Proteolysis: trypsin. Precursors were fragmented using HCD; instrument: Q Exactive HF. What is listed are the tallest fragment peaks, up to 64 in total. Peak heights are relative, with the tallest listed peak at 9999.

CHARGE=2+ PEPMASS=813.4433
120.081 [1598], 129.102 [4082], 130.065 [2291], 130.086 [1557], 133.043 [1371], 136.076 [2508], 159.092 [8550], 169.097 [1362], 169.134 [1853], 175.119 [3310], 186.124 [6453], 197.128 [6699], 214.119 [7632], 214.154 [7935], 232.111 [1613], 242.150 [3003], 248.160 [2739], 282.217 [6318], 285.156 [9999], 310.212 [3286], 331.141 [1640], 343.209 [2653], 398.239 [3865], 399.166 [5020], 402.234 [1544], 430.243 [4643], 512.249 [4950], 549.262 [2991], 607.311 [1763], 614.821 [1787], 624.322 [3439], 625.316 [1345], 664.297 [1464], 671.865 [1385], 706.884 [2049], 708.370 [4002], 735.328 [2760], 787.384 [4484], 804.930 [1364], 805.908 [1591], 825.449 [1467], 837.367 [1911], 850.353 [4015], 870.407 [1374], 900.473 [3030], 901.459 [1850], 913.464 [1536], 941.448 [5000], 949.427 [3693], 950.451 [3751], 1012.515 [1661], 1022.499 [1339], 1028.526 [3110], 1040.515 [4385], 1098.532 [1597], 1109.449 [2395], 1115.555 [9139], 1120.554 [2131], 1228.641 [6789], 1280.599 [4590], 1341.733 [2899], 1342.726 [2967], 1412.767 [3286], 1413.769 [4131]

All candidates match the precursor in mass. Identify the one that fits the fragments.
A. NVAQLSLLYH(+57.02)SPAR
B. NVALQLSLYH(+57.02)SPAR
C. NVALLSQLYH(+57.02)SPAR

C, which is NVALLSQLYH(+57.02)SPAR.

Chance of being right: 0.90
Annotated peaks: 285.156 -> b3; 1115.555 -> y9; 214.119 -> b2; 1228.641 -> y10; 186.124 -> a2; 430.243 -> y4; 787.384 -> y6; 1413.769 -> y12 13C; 398.239 -> b4; 624.322 -> y5; 175.119 -> y1; 1412.767 -> y12; 1028.526 -> y8; 900.473 -> y7; 1342.726 -> y11 13C; 1341.733 -> y11; 343.209 -> y3; 136.076 -> imm Y; 706.884 -> y12++; 614.821 -> y10++; 1098.532 -> y9-NH3; 804.930 -> parent-NH3++